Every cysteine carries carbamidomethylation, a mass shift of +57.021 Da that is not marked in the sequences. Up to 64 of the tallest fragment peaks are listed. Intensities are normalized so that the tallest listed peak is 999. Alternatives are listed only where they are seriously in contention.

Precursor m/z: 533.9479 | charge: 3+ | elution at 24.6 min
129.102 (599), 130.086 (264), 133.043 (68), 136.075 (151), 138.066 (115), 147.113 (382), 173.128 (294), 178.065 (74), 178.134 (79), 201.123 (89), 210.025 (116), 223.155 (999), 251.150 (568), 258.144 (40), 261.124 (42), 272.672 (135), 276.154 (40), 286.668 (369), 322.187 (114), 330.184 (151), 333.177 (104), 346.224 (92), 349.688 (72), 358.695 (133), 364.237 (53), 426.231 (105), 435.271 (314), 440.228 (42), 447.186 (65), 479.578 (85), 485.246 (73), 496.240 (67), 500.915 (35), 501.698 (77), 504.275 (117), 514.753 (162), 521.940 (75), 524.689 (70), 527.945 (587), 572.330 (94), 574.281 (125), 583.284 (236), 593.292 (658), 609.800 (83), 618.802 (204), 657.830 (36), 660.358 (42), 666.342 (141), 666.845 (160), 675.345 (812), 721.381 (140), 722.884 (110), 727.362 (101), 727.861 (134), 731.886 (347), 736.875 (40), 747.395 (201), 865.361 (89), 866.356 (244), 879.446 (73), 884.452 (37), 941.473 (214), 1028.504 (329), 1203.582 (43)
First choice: HILAHSGYKPYGEK
Probability: 99%
Modifications: none
Elemental formula: C74H110N20O20
Theoretical neutral mass: 1598.8205 Da
Precursor error: +0.8 ppm
Share of listed intensity explained: 81%
Backbone bonds with an ion: 13 of 13
From protein: Zinc finger protein 669 (ZNF669, Q96BR6)
Protein positions: 207-220
Species: Homo sapiens
Measured neutral mass: 1598.822 Da
Order taken from the database: none
Explained peaks: y1-18 (129.102); y1-17 (130.086); imm Y (136.075); y1 (147.113); a2 (223.155); b2 (251.150); y2-18 (258.144); int PY (261.124); y2 (276.154); b5^2 (286.668); int LAH (322.187); b6^2 (330.184); y3 (333.177); b3-18 (346.224); b7-18^2 (349.688); b7^2 (358.695); b3 (364.237); b4 (435.271); b8^2 (440.228); int PYGE (447.186); y4 (496.240); b9^2 (504.275); y9^2 (514.753); precursor-18^3 (527.945); b5 (572.330); y10-18^2 (574.281); y10^2 (583.284); y5 (593.292); y11-18^2 (609.800); y11^2 (618.802); y12-18^2 (666.342); y12-18^2 isotope (666.845); y12^2 (675.345); y6 (721.381); y13-18^2 (722.884); b13^2 (727.362); b13^2 isotope (727.861); y13^2 (731.886); b8 (879.446); y7 (884.452); y8 (941.473); y9 (1028.504)

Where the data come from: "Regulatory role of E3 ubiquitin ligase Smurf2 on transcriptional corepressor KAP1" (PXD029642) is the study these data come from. The material is from Homo sapiens. The sample: strain: HEK293T; material: cells; genotype: FLAG-KAP1 overexpression. Proteins were digested with trypsin. Acquisition: HCD on Q Exactive.